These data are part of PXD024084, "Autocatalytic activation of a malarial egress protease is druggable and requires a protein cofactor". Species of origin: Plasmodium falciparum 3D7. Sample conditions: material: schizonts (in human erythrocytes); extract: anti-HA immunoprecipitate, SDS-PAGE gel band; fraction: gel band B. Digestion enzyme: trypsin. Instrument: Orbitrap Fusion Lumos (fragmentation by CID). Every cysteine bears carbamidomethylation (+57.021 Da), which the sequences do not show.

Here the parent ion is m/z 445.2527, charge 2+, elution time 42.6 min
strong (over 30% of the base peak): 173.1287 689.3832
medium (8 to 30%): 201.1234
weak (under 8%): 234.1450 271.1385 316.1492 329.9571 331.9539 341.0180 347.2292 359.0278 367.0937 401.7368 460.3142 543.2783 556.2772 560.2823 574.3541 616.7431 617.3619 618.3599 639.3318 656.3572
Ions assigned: 234.1450: y2 +SK, 347.2292: y3 +L, 460.3142: y4 +I, 574.3541: y5 +N, 689.3832: y6 +D, 401.7368: y7(2+) +I, 201.1234: b2 +SI, 316.1492: b3 +D, 543.2783: b5 +NI, 656.3572: b6 +L, 639.3318: b6-NH3, 173.1287: a2
Interpretation: SIDNILSK (99%)
PTMs: none
Elemental formula: C38H68N10O14
Calculated mass: 888.4916 Da
Matched intensity: 86%
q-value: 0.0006
From protein: Serine-repeat antigen protein 6 (SERA6, Q9TY96)
Protein positions: 383-390
Organism: Plasmodium falciparum
Residues whose order the peaks leave open: S7-K8